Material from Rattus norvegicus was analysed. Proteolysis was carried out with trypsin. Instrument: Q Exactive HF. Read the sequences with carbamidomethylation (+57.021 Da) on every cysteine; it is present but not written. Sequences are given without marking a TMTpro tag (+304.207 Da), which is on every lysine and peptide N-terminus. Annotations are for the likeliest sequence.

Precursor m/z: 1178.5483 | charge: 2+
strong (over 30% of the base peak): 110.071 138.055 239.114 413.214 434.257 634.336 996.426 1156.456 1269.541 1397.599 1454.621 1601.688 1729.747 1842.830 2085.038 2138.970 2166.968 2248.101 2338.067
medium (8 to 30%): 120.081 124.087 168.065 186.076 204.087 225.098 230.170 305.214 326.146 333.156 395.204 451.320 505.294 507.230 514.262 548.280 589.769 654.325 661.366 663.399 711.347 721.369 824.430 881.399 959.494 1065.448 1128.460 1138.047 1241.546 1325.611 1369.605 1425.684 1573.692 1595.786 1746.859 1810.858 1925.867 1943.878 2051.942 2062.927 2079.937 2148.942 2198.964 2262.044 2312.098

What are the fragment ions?
m/z 1454.62: b10
m/z 1269.54: b8
m/z 110.07: Imm-H
m/z 1156.46: b7
m/z 1397.60: b9
m/z 996.43: b6
m/z 413.21: y4
m/z 634.34: b3
m/z 434.26: b1
m/z 1601.69: b11
m/z 239.11: TH internal
m/z 1729.75: b12
m/z 1842.83: b13
m/z 225.10: HS internal
m/z 514.26: y5
m/z 395.20: y4-H2O
m/z 721.37: b4
m/z 959.49: y9
m/z 505.29: b2
m/z 2062.93: b15-H2O
m/z 881.40: b5
m/z 1573.69: a11
m/z 1925.87: b14-H2O
m/z 1943.88: b14
m/z 305.21: whole tag
m/z 333.16: QGF internal
m/z 1241.55: a8
m/z 326.15: THS internal
m/z 1128.46: a7
m/z 1369.61: a9
m/z 120.08: Imm-F

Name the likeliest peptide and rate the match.
  EAESCDCLQGFQLTHSLG	very strong, 99%

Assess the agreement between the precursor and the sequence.
The calculated value is m/z 1178.5471, and the resulting error is +1.0 ppm.

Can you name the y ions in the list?
y4, y5 and y9.